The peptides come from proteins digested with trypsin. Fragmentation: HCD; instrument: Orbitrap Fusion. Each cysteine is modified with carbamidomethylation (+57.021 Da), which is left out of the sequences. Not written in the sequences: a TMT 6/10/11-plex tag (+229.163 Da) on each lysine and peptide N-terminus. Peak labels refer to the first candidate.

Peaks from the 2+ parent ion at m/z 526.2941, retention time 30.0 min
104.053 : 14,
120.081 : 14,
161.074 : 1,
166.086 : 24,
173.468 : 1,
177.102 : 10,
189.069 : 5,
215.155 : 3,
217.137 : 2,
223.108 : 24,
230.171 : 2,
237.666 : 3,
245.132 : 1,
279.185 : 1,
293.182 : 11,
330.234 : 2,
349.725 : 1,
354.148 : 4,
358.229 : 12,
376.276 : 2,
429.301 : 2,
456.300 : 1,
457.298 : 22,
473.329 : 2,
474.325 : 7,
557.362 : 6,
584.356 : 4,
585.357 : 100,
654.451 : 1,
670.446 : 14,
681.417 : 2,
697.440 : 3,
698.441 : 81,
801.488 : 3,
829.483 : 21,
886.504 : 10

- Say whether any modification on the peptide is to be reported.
  No, there is none to report.

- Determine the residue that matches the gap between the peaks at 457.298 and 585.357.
  The distance between the peaks is 128.059, which fits the residue mass of glutamine (Q), 128.059.

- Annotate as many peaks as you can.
  * 585.357 = b3
* 698.441 = b4
* 223.108 = y2
* 166.086 = y1
* 457.298 = b2
* 829.483 = b5
* 104.053 = imm. M
* 670.446 = a4
* 120.081 = imm. F
* 358.229 = b1
* 886.504 = b6
* 557.362 = a3
* 189.069 = MG internal
* 354.148 = y3
* 801.488 = a5
* 217.137 = IM-28 internal
* 429.301 = a2
* 230.171 = tag ion
* 330.234 = a1
* 681.417 = b4-17
* 245.132 = IM internal
* 161.074 = MG-28 internal

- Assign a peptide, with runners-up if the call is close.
  QVQIMGF
Confidence: secure
Next best: nothing close

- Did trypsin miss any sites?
  Zero missed sites.

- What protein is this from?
  Ribulose bisphosphate carboxylase small subunit, chloroplastic 1 (RBCS1, P00873), residues 160 to 166 (shared; other genes: 1).

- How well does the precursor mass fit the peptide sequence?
  The deviation from the calculated m/z of 526.2940 is +0.1 ppm.